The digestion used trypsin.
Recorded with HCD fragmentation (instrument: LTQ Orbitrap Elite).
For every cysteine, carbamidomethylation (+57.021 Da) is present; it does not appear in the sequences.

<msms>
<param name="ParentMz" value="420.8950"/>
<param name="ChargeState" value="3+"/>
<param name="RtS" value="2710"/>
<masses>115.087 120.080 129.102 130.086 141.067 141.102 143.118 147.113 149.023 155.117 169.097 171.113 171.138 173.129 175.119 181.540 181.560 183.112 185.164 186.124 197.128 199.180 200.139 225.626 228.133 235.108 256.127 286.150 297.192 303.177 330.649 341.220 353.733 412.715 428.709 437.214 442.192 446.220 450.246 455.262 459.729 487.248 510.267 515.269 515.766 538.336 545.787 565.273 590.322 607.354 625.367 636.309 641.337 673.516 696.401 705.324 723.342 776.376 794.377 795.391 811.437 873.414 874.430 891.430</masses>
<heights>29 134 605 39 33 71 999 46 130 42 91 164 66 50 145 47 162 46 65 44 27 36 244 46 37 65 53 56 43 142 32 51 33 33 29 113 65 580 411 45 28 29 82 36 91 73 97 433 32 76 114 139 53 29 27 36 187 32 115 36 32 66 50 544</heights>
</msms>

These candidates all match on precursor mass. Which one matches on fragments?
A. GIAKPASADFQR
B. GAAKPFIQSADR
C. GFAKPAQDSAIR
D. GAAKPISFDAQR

A, GIAKPASADFQR. For the b and y ions, the match counts are 17 for A, 1 for B, 2 for C and 6 for D.

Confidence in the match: 0.99
Peak identities: 120.08 is F immonium, 141.10 is internal-PA-CO, 143.12 is a2, 169.10 is internal-PA, 171.11 is b2, 175.12 is y1, 200.14 is internal-AK, 225.63 is y3^2, 256.13 is internal-PAS, 286.15 is y2-NH3, 297.19 is internal-AKP, 303.18 is y2, 437.21 is y8-H2O^2, 442.19 is internal-PASAD, 446.22 is y8^2, 450.25 is y3, 510.27 is y9^2, 538.34 is b6, 545.79 is y10^2, 565.27 is y4, 607.35 is b7-H2O, 625.37 is b7, 636.31 is y5, 696.40 is b8, 705.32 is y6-H2O, 723.34 is y6, 776.38 is y7-H2O, 794.38 is y7, 811.44 is b9, 873.41 is y8-H2O, 891.43 is y8